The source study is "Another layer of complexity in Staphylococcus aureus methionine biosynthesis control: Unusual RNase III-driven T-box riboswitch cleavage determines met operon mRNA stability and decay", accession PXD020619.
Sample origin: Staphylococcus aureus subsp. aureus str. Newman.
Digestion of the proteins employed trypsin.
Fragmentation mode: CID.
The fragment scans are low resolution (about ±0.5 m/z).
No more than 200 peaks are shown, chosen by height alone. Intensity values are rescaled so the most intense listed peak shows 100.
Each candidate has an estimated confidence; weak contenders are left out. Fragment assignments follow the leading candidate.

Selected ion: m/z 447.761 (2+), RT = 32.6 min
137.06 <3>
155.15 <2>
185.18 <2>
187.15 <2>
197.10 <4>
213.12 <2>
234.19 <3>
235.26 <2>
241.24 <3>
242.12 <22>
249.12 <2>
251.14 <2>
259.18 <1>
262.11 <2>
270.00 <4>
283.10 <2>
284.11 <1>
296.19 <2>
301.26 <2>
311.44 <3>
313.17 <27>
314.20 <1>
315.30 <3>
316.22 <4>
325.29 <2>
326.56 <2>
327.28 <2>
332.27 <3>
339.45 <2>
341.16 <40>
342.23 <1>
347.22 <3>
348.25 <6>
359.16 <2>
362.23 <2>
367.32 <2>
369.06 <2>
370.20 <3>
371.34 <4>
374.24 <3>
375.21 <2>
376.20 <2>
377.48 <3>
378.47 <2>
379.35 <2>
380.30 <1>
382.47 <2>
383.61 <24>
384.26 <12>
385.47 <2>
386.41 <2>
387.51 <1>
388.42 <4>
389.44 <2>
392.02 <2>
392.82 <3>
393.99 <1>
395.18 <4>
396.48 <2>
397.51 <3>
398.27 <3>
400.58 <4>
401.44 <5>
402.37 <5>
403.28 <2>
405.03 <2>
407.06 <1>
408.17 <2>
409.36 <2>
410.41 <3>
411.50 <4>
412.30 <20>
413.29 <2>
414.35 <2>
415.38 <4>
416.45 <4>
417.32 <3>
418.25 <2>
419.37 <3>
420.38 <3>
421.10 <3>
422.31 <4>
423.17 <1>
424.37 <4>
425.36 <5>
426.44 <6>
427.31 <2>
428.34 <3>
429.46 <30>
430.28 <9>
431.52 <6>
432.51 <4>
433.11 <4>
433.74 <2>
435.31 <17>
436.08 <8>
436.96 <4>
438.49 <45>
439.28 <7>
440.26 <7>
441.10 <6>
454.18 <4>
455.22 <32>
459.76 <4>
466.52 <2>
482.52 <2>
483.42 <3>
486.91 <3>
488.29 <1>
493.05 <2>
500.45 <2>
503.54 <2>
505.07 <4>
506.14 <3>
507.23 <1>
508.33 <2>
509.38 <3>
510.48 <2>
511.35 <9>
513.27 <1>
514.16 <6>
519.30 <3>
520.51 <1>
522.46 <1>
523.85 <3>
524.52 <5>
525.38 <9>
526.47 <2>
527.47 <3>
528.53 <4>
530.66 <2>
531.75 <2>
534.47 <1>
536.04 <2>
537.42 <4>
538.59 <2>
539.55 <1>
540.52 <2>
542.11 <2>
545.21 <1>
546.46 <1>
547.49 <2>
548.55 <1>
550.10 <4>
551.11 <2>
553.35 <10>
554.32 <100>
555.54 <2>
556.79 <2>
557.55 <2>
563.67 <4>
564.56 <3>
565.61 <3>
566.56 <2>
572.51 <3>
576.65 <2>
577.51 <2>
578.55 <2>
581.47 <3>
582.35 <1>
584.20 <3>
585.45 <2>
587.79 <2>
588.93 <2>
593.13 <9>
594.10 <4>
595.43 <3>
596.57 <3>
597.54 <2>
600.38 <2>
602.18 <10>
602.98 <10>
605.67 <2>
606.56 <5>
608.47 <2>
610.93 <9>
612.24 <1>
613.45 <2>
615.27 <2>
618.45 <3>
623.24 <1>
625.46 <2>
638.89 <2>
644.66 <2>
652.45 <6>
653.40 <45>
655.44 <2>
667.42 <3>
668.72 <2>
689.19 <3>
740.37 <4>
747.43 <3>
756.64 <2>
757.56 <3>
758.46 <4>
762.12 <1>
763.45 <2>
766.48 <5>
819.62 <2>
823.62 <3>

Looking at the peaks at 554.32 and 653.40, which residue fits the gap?
For a gap of 99.08, the match is valine (V), with residue mass 99.07.

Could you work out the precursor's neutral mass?
In daltons, 893.507, from (m/z − 1.00728) × 2.

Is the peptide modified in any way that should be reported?
Yes. Modification entry: a heavy SILAC label on K9.

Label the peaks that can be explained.
155.15: y1, 384.26: y3, 455.22: y4, 554.32: y5, 653.40: y6, 766.48: y7, 383.61: y7++, 242.12: b3, 341.16: b4, 511.35: b6, 740.37: b8, 422.31: b5-H2O, 412.30: y8++ or a5, 438.49: precursor-H2O++, 423.17: b5-H2O isotope

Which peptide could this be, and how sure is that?
AGLVVANDK[Label:13C(6)15N(2)] [secure]

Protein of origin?
Pseudouridine synthase (NWMN_1108, A0A0H3K874), residues 40 to 48.

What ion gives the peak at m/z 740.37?
At m/z 740.37: b8, corresponding to the first 8 residues (AGLVVAND), charge 1+.

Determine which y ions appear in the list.
y1, y3, y4, y5, y6 and y7.